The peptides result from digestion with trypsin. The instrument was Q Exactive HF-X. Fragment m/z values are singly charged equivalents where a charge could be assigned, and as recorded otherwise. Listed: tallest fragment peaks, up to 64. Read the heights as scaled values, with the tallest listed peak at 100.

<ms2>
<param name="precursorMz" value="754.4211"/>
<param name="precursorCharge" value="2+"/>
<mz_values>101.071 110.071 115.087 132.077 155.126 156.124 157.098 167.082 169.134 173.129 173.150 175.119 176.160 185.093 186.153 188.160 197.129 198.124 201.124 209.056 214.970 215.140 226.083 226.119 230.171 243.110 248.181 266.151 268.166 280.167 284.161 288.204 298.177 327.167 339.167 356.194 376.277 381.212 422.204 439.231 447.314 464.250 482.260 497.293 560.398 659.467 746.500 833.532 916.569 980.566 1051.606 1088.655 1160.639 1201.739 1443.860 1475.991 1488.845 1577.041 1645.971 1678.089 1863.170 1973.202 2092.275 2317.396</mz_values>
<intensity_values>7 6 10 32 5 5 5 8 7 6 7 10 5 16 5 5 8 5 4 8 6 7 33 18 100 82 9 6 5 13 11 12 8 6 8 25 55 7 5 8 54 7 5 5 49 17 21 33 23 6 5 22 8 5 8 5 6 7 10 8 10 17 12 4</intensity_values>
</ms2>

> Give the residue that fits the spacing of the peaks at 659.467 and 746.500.
They sit 87.033 apart, and that matches serine (S) (residue mass 87.032).

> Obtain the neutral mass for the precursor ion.
It comes to 1506.828 Da, via (m/z − 1.00728) × 2.

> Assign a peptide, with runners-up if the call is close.
NQLTAM(+15.99)SSVLAK(+229.16) (confidence 0.99)

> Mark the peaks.
* 376.277 = y1
* 447.314 = y2
* 560.398 = y3
* 659.467 = y4
* 746.500 = y5
* 833.532 = y6
* 980.566 = y7
* 1051.606 = y8
* 243.110 = b2
* 356.194 = b3
* 916.569 = y7-CH4SO
* 1088.655 = y9-CH4SO
* 1201.739 = y10-CH4SO
* 226.083 = b2-NH3
* 339.167 = b3-NH3
* 439.231 = b4-H2O
* 197.129 = int. LT-H2O
* 215.140 = int. LT
* 101.071 = imm Q
* 230.171 = tag ion

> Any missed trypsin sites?
None.